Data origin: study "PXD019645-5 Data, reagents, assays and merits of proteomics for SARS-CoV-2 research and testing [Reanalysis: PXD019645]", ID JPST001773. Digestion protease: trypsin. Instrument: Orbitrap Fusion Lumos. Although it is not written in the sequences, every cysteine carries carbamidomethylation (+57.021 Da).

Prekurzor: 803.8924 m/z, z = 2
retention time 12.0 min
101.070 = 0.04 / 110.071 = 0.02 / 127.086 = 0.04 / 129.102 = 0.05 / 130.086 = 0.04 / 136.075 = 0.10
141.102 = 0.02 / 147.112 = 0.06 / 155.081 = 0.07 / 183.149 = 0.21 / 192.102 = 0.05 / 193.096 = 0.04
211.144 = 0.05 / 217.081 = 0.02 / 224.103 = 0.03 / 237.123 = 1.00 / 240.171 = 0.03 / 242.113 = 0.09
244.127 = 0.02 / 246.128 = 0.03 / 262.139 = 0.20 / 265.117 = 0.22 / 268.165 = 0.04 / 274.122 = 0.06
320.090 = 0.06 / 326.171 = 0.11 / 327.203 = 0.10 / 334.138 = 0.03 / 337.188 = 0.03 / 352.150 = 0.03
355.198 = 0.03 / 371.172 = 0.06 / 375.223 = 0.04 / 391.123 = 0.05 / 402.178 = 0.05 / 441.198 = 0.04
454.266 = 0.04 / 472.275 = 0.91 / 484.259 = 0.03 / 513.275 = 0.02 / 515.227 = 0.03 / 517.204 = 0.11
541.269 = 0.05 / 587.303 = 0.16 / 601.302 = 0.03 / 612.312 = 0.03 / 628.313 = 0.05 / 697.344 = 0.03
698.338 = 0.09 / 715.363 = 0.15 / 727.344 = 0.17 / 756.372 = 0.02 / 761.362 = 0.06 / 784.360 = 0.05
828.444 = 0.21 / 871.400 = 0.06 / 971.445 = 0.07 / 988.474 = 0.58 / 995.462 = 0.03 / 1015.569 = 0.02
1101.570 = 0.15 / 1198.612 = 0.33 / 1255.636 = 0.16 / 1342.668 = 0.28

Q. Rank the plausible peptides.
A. TYSGPICLQDPLDK
Probability: 99%

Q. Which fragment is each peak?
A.
101.07: Imm-Q
127.09: internal GP-28
129.10: y1-18
130.09: y1-17
136.08: Imm-Y
147.11: y1
155.08: internal GP
183.15: internal PI-28
211.14: internal PI
224.10: internal SGP-18
237.12: a2
242.11: internal SGP
244.13: y2-18
246.13: internal IC-28
262.14: y2
265.12: b2
268.17: internal GPI
274.12: internal IC
326.17: internal DPL
334.14: b3-18
352.15: b3
355.20: internal SGPI
371.17: internal PIC
375.22: y3
402.18: internal CLQ
441.20: internal DPLD
454.27: y4-18
472.28: y4
484.26: internal PICL
517.20: internal CLQD
587.30: y5
601.30: b6-18
612.31: internal PICLQ
628.31: y11^2
697.34: y6-18
698.34: y6-17
715.36: y6
727.34: internal PICLQD
828.44: y7
971.45: y8-17
988.47: y8
1198.61: y10
1255.64: y11
1342.67: y12

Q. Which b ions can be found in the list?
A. b2 and b3.

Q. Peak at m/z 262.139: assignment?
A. The annotation at m/z 262.139 is y2, which stands for the last 2 residues (DK), charge 1+.

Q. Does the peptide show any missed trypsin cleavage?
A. No, none.

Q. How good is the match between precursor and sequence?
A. The calculated m/z equals 803.8927; accordingly, the error equals -0.4 ppm.